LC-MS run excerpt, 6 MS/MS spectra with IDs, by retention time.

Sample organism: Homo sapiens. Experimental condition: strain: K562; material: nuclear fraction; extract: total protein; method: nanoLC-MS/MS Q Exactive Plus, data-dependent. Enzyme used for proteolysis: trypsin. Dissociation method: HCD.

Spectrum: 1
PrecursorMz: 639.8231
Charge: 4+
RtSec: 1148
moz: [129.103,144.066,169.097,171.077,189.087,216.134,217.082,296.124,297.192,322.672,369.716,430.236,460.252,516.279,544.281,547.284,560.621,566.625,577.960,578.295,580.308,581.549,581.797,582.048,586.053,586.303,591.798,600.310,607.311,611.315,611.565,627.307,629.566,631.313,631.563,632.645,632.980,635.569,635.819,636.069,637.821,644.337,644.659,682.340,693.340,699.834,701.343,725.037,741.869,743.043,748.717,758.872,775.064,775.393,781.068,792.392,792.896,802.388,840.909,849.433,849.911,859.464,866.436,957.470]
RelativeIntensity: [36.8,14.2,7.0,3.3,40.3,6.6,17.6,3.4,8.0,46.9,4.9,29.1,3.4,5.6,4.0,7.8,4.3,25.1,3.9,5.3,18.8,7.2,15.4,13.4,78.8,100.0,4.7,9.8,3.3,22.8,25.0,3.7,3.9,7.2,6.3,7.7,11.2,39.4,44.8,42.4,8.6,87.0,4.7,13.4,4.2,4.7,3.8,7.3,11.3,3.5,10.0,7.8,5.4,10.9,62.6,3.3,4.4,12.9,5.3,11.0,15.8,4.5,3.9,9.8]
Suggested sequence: DTPAKNAQKSNQNGKDSKPSSTPR
How sure: highly likely, 90%
Molecular formula: C103H174N36O40; Monoisotopic mass: 2555.2688 Da
Labelled peaks:
| m/z | ion |
|---|---|
| 189.087 | a2 |
| 217.082 | b2 |
| 296.124 | b3-H2O |
| 297.192 | internal-PAK |
| 322.672 | y6++ |
| 430.236 | y8++ |
| 460.252 | y4 |
| 547.284 | y5 |
| 578.295 | b11++ |
| 580.308 | y11++ |
| 627.307 | b6 |
| 635.569 | parent-NH3++++ |
| 635.819 | parent-NH3++++ 13C |
| 636.069 | parent-NH3++++ 13C2 |
| 644.337 | y6 |
| 792.896 | y15-H2O++ |
| 840.909 | b16-NH3++ |
| 859.464 | y8 |
| 957.470 | y9-NH3 |

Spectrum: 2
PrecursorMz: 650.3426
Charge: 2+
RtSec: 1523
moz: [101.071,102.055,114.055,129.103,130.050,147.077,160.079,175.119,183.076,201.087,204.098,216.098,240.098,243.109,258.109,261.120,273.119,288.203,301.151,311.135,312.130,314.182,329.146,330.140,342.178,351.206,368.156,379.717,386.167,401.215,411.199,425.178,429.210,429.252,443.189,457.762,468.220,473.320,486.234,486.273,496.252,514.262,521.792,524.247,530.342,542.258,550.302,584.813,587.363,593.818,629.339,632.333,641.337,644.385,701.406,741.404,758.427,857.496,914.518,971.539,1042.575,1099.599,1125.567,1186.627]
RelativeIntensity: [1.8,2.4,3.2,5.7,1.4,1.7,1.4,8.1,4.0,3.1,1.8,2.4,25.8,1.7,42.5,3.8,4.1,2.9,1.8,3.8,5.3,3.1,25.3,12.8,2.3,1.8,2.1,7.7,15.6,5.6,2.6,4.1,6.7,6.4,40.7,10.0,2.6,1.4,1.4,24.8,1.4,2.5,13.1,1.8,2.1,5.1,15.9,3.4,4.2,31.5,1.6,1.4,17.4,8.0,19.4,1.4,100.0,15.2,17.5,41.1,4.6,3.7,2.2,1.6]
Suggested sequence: [Acetyl]-ASGAGGVGGGGGGKIR
How sure: almost certain, 99%
Molecular formula: C52H90N20O19; Monoisotopic mass: 1298.6691 Da
Labelled peaks:
| m/z | ion |
|---|---|
| 114.055 | b1 |
| 175.119 | y1 |
| 183.076 | b2-H2O |
| 201.087 | b2 |
| 216.098 | internal-SGA |
| 240.098 | b3-H2O |
| 243.109 | internal-GAGG |
| 258.109 | b3 |
| 273.119 | internal-SGAG |
| 288.203 | y2 |
| 301.151 | a4 |
| 311.135 | b4-H2O |
| 329.146 | b4 |
| 351.206 | y8++ |
| 368.156 | b5-H2O |
| 379.717 | y9++ |
| 386.167 | b5 |
| 425.178 | b6-H2O |
| 429.252 | y10++ |
| 443.189 | b6 |
| 457.762 | y11++ |
| 473.320 | y4 |
| 486.273 | y12++ |
| 514.262 | a7 |
| 521.792 | y13++ |
| 524.247 | b7-H2O |
| 530.342 | y5 |
| 542.258 | b7 |
| 550.302 | y14++ |
| 584.813 | y15-H2O++ |
| 587.363 | y6 |
| 593.818 | y15++ |
| 641.337 | parent-H2O++ |
| 644.385 | y7 |
| 701.406 | y8 |
| 741.404 | y9-NH3 |
| 758.427 | y9 |
| 857.496 | y10 |
| 914.518 | y11 |
| 971.539 | y12 |
| 1042.575 | y13 |
| 1099.599 | y14 |
| 1125.567 | b15 |
| 1186.627 | y15 |

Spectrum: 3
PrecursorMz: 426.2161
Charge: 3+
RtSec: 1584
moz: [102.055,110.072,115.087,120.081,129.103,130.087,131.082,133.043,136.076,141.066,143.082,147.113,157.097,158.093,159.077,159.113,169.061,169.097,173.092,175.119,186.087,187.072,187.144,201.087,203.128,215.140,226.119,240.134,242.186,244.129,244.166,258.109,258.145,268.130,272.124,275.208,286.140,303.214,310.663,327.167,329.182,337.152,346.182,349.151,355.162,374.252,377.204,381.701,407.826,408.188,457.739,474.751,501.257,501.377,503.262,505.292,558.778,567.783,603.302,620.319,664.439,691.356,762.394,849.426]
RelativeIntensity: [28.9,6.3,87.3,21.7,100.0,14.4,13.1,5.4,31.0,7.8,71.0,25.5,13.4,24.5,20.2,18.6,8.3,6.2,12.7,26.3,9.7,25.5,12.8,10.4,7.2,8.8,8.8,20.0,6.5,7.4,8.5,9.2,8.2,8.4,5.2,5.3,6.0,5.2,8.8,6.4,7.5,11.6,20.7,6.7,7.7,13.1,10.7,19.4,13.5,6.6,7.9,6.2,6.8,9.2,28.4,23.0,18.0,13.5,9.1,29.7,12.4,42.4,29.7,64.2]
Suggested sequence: AAEGVSAADMAKR
How sure: almost certain, 99%
Molecular formula: C51H89N17O19S; Monoisotopic mass: 1275.6241 Da
Labelled peaks:
| m/z | ion |
|---|---|
| 102.055 | Imm-E |
| 115.087 | a2 |
| 129.103 | internal-GV-CO |
| 131.082 | internal-SA-CO |
| 141.066 | internal-SA-H2O |
| 143.082 | b2 |
| 157.097 | internal-GV |
| 158.093 | y1-NH3 |
| 159.077 | internal-SA |
| 169.061 | internal-EG-H2O |
| 173.092 | internal-AE-CO |
| 175.119 | y1 |
| 187.072 | internal-EG |
| 201.087 | internal-AE |
| 240.134 | internal-VSA-H2O |
| 244.129 | a3 |
| 258.109 | internal-AEG |
| 258.145 | internal-VSA |
| 268.130 | internal-EGV-H2O |
| 272.124 | b3 |
| 286.140 | internal-EGV |
| 303.214 | y2 |
| 310.663 | y5++ |
| 329.182 | internal-VSAA |
| 346.182 | y6++ |
| 374.252 | y3 |
| 381.701 | y7++ |
| 474.751 | y9++ |
| 503.262 | y10++ |
| 505.292 | y4 |
| 558.778 | y11-H2O++ |
| 567.783 | y11++ |
| 603.302 | y12++ |
| 620.319 | y5 |
| 691.356 | y6 |
| 762.394 | y7 |
| 849.426 | y8 |

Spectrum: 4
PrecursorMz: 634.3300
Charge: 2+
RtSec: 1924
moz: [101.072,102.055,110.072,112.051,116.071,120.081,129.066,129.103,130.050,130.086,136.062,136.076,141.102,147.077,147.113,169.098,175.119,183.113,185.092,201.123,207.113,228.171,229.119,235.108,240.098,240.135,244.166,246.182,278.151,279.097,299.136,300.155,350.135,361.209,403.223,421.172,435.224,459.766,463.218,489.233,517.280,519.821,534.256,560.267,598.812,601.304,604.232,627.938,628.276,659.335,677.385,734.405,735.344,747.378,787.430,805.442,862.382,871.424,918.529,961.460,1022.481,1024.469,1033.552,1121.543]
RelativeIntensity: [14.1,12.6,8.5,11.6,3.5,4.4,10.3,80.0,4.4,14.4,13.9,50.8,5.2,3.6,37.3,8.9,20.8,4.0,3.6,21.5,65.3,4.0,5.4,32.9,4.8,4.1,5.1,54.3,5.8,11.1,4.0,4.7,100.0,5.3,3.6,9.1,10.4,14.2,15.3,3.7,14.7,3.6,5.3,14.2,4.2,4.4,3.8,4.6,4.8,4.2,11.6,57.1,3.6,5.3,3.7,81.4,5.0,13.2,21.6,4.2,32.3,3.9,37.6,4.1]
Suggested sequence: AYDIAGSTKDVK
How sure: almost certain, 99%
Molecular formula: C55H90N14O20; Monoisotopic mass: 1266.6456 Da
Labelled peaks:
| m/z | ion |
|---|---|
| 101.072 | internal-AG-CO |
| 129.066 | internal-AG |
| 129.103 | y1-H2O |
| 130.086 | y1-NH3 |
| 136.076 | Imm-Y |
| 147.113 | y1 |
| 201.123 | internal-DI-CO |
| 207.113 | a2 |
| 228.171 | y2-H2O |
| 229.119 | internal-DI |
| 235.108 | b2 |
| 246.182 | y2 |
| 279.097 | internal-YD |
| 300.155 | internal-DIA |
| 350.135 | b3 |
| 361.209 | y3 |
| 403.223 | y8++ |
| 435.224 | a4 |
| 459.766 | y9++ |
| 463.218 | b4 |
| 517.280 | y10++ |
| 534.256 | b5 |
| 598.812 | y11++ |
| 677.385 | y6 |
| 734.405 | y7 |
| 787.430 | y8-H2O |
| 805.442 | y8 |
| 918.529 | y9 |
| 1022.481 | b10 |
| 1033.552 | y10 |
| 1121.543 | b11 |

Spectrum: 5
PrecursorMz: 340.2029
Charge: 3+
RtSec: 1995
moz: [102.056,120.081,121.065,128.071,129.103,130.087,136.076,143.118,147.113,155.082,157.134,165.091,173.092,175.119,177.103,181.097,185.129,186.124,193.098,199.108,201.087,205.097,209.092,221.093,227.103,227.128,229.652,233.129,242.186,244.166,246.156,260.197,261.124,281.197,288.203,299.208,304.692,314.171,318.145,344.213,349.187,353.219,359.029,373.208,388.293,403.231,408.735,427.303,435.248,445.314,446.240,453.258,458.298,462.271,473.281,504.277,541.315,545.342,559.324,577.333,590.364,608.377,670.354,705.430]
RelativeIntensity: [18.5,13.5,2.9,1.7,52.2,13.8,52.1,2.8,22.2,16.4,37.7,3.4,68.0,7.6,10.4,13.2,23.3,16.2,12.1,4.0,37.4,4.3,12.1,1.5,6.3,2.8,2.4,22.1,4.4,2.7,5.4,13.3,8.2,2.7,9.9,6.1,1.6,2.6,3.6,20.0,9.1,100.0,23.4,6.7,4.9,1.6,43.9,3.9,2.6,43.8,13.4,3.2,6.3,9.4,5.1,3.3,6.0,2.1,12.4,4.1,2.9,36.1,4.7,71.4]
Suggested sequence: LAEPYGKIK
How sure: almost certain, 99%
Molecular formula: C48H79N11O13; Monoisotopic mass: 1017.5859 Da
Labelled peaks:
| m/z | ion |
|---|---|
| 102.056 | Imm-E |
| 129.103 | y1-H2O |
| 130.087 | y1-NH3 |
| 136.076 | Imm-Y |
| 147.113 | y1 |
| 157.134 | a2 |
| 173.092 | internal-AE-CO |
| 185.129 | b2 |
| 186.124 | internal-GK |
| 193.098 | internal-YG-CO |
| 199.108 | internal-EP-CO |
| 201.087 | internal-AE |
| 209.092 | internal-EP-H2O |
| 221.093 | internal-YG |
| 227.103 | internal-EP |
| 233.129 | internal-PY-CO |
| 242.186 | y2-H2O |
| 260.197 | y2 |
| 261.124 | internal-PY |
| 299.208 | internal-GKI |
| 304.692 | y5++ |
| 314.171 | b3 |
| 318.145 | internal-PYG |
| 349.187 | internal-YGK |
| 353.219 | y6++ |
| 388.293 | y3 |
| 408.735 | y7-H2O++ |
| 427.303 | y4-H2O |
| 445.314 | y4 |
| 446.240 | internal-PYGK |
| 453.258 | y8++ |
| 462.271 | internal-YGKI |
| 559.324 | internal-PYGKI |
| 608.377 | y5 |
| 705.430 | y6 |

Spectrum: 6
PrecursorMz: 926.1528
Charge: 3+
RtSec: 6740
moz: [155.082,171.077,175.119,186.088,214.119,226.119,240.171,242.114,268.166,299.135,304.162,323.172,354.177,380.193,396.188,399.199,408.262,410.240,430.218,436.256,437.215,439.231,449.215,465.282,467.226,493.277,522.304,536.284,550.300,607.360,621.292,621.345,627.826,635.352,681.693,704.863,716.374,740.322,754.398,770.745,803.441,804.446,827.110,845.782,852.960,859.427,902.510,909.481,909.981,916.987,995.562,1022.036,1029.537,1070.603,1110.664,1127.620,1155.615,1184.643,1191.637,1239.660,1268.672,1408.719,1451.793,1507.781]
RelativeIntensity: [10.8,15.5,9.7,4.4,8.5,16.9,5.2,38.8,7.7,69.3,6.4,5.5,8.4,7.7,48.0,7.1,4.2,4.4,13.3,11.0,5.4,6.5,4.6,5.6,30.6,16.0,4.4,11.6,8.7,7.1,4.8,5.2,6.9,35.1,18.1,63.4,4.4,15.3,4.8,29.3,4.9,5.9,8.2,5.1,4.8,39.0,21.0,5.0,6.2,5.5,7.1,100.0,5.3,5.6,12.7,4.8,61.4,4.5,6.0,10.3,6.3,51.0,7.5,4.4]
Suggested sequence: [Acetyl]-AGAGPAPGLPGAGGPVVPGPGAGIPGKSGEER
How sure: highly likely, 90%
Molecular formula: C121H194N36O39; Monoisotopic mass: 2775.4304 Da
Labelled peaks:
| m/z | ion |
|---|---|
| 155.082 | internal-GP |
| 171.077 | b2 |
| 175.119 | y1 |
| 186.088 | internal-GAG |
| 214.119 | a3 |
| 226.119 | internal-AGP |
| 242.114 | b3 |
| 268.166 | internal-PGL |
| 299.135 | b4 |
| 304.162 | y2 |
| 323.172 | internal-GPAP |
| 380.193 | internal-PGPGA |
| 396.188 | b5 |
| 430.218 | y8++ |
| 436.256 | internal-PAPGL |
| 437.215 | internal-PGAGGP |
| 439.231 | a6 |
| 449.215 | b6-H2O |
| 467.226 | b6 |
| 493.277 | internal-PGLPGA |
| 627.826 | y13++ |
| 704.863 | y15++ |
| 716.374 | b9-H2O |
| 754.398 | y16++ |
| 845.782 | y29+++ |
| 859.427 | y8 |
| 909.481 | y20++ |
| 909.981 | y20++ 13C |
| 1022.036 | y23++ |
| 1029.537 | y10 |
| 1155.615 | y26++ |
| 1239.660 | y28++ |
| 1408.719 | y15 |
| 1507.781 | y16 |